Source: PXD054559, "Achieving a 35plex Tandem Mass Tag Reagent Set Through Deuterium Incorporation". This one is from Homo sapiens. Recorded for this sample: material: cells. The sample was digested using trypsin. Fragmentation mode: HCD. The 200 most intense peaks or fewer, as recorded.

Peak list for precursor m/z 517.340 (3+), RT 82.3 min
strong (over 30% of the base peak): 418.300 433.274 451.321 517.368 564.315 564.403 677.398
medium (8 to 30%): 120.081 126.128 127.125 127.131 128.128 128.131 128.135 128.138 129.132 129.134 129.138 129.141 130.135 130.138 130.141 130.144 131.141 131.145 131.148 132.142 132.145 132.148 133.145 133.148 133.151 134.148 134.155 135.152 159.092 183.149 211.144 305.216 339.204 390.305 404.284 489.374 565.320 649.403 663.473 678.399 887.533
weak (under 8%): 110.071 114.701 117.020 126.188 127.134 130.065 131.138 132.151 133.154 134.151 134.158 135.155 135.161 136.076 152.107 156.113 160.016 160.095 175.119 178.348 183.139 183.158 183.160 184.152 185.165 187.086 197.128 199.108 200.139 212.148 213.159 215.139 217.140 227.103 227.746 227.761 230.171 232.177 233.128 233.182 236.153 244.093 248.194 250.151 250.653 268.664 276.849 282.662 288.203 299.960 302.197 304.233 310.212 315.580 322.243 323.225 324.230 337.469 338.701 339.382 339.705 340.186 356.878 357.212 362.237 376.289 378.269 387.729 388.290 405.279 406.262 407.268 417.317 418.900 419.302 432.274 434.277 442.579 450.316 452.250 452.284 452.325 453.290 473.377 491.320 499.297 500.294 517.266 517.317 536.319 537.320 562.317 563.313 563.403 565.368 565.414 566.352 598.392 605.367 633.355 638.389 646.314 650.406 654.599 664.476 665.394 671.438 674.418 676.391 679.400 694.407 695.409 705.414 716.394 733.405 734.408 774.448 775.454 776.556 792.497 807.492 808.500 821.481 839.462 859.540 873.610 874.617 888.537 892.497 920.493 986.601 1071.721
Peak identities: 451.321 = y1+ | 564.403 = y2+ | 663.473 = y3+ | 776.556 = y4+ | 873.610 = y5+ | 433.274 = b1+ | 564.315 = b2+ | 677.398 = b3+ | 774.448 = b4+ | 887.533 = b5+ | 986.601 = b6+ | 405.279 = a1+ | 536.319 = a2+ | 649.403 = a3+ | 859.540 = a5+ | 183.149 = internal LP-CO | 185.165 = internal IV-CO | 211.144 = internal LP | 213.159 = internal IV | 310.212 = internal PIV | 324.230 = internal LPI | 305.216 = cleaved tag | 126.128 = tag reporter | 127.125 = tag reporter | 127.131 = tag reporter | 127.134 = tag reporter | 128.128 = tag reporter | 128.131 = tag reporter | 128.135 = tag reporter | 128.138 = tag reporter | 129.132 = tag reporter | 129.134 = tag reporter | 129.138 = tag reporter | 129.141 = tag reporter | 130.135 = tag reporter | 130.138 = tag reporter | 130.141 = tag reporter | 130.144 = tag reporter | 131.138 = tag reporter | 131.141 = tag reporter | 131.145 = tag reporter | 131.148 = tag reporter | 132.142 = tag reporter | 132.145 = tag reporter | 132.148 = tag reporter | 132.151 = tag reporter | 133.145 = tag reporter | 133.148 = tag reporter | 133.151 = tag reporter | 133.154 = tag reporter | 134.148 = tag reporter | 134.151 = tag reporter | 134.155 = tag reporter | 134.158 = tag reporter | 135.152 = tag reporter | 135.155 = tag reporter | 135.161 = tag reporter | 184.152 = internal LP-CO isotope | 212.148 = internal LP isotope | 434.277 = b1+ isotope | 452.325 = y1+ isotope | 537.320 = a2+ isotope | 565.320 = b2+ isotope | 650.406 = a3+ isotope | 664.476 = y3+ isotope | 678.399 = b3+ isotope | 679.400 = b3+ 2nd isotope | 775.454 = b4+ isotope | 874.617 = y5+ isotope | 888.537 = b5+ isotope
Candidates:
1. (+304.21)-QMLPIVLK(+304.21) - 0.99
Modifications: a TMTpro tag on the N-terminus and a TMTpro tag on K8 | Calculated mass: 1548.9923 Da | Share of listed intensity explained: 65% | Bonds covered: 7 of 7 | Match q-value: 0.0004 | Precursor neutral mass: 1548.998 Da